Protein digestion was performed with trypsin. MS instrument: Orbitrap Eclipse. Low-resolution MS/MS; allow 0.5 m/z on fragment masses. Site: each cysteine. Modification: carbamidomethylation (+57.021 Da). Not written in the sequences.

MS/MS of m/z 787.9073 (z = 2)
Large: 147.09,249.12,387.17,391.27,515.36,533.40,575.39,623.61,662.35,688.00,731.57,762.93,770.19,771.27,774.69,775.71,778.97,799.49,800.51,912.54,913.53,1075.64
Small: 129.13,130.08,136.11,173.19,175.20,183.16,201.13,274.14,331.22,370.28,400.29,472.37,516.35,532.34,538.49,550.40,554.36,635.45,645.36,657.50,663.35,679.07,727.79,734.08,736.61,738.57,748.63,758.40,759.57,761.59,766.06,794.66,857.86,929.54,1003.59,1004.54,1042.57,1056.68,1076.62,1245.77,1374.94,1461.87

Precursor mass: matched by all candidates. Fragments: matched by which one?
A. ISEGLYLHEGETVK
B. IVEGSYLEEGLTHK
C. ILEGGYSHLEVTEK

ISEGLYLHEGETVK, option A.

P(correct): 99%
Peak annotations: {"y1-H2O": 129.13, "immonium Y": 136.11, "y1": 147.09, "a2": 173.19, "b2-H2O": 183.16, "b2": 201.13, "b4": 387.17, "y7^2": 400.29, "a5": 472.37, "y5-H2O": 515.36, "y5": 533.40, "y9^2": 538.49, "b10^2": 550.40, "y11^2": 623.61, "a6": 635.45, "b6-H2O or y6-NH3": 645.36, "y6": 662.35, "b6": 663.35, "y12-H2O^2": 679.07, "y12^2": 688.00, "y13^2": 731.57, "b7-H2O": 758.40, "p-H2O^2": 778.97, "y7": 799.49, "y7 M+1": 800.51, "y8": 912.54, "b9": 1042.57, "y9": 1075.64, "y9 M+1": 1076.62, "y11": 1245.77, "y13": 1461.87}